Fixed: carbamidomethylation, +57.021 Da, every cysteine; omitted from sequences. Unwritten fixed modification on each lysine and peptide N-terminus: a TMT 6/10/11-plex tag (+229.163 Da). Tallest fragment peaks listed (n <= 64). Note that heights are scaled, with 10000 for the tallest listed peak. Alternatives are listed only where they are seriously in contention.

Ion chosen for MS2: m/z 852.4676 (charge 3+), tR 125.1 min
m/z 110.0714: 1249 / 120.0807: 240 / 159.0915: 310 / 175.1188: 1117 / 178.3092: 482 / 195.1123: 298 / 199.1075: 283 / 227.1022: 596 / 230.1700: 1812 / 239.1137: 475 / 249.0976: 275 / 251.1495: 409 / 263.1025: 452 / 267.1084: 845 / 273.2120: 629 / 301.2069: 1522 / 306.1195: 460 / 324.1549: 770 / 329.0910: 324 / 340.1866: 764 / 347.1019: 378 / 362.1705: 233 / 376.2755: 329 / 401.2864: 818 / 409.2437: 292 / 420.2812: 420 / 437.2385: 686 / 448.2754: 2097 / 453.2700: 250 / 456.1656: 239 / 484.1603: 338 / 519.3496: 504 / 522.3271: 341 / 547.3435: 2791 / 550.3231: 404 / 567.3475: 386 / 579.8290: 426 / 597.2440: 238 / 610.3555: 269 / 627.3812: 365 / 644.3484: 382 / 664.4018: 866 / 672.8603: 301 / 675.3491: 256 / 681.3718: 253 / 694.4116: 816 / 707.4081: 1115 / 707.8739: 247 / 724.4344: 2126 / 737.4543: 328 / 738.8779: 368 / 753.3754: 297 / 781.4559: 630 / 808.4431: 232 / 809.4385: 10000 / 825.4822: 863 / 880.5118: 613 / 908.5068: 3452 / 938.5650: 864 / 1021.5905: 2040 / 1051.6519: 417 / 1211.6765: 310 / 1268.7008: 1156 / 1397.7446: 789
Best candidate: AFVFDVLHEGCLITPPELLR
Confidence: 99%
Theoretical neutral mass: 2554.3821 Da
Cleavages seen: 17 of 19
Protein's organism: Mus musculus
Order taken from the database: P16-E17
Matched peaks:
| m/z | ion |
|---|---|
| 809.4385 | b5 |
| 908.5068 | b6 |
| 547.3435 | b3 |
| 724.4344 | y6 |
| 448.2754 | b2 |
| 1021.5905 | b7 |
| 230.1700 | whole tag |
| 301.2069 | b1 |
| 110.0714 | H immonium |
| 1268.7008 | y11 |
| 175.1188 | y1 |
| 707.4081 | y6-NH3 |
| 938.5650 | y8 |
| 825.4822 | y7 |
| 267.1084 | internal-HE |
| 401.2864 | y3 |
| 694.4116 | b4 |
| 1397.7446 | y12 |
| 324.1549 | internal-PPE |
| 340.1866 | internal-PEL |
| 437.2385 | internal-PPEL |
| 273.2120 | a1 |
| 880.5118 | a6 |
| 227.1022 | internal-PE |
| 519.3496 | a3 |
| 239.1137 | internal-HE-CO |
| 263.1025 | internal-FD |
| 579.8290 | b8(2+) |
| 420.2812 | a2 |
| 1051.6519 | y9 |
| 251.1495 | internal-LH |
| 550.3231 | internal-PPELL |
| 644.3484 | b9(2+) |
| 347.1019 | internal-EGC |
| 627.3812 | y5 |
| 484.1603 | internal-HEGC |
| 329.0910 | internal-EGC-H2O |
| 1211.6765 | y10 |
| 672.8603 | b10(2+) |
| 195.1123 | internal-PP |
| 409.2437 | internal-ITPP |
| 199.1075 | internal-TP |
| 249.0976 | internal-HE-H2O |
| 610.3555 | y5-NH3 |
| 453.2700 | internal-PELL |
| 120.0807 | F immonium |
| 362.1705 | internal-VFD |

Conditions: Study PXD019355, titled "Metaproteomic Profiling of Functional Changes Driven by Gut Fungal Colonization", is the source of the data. Taxonomy: Mus musculus. Gnotobiotic mice were colonized with a bacterial consortium, a fungal consortium, both, or kept germ-free to study how gut fungi change the host proteome. Jejunal tissue was analysed with TMT 6-plex labelling, with several samples mixed in each run. Experimental condition: material: jejunal tissue. Proteins were cut into peptides with trypsin. Acquired on Orbitrap Fusion Lumos with HCD.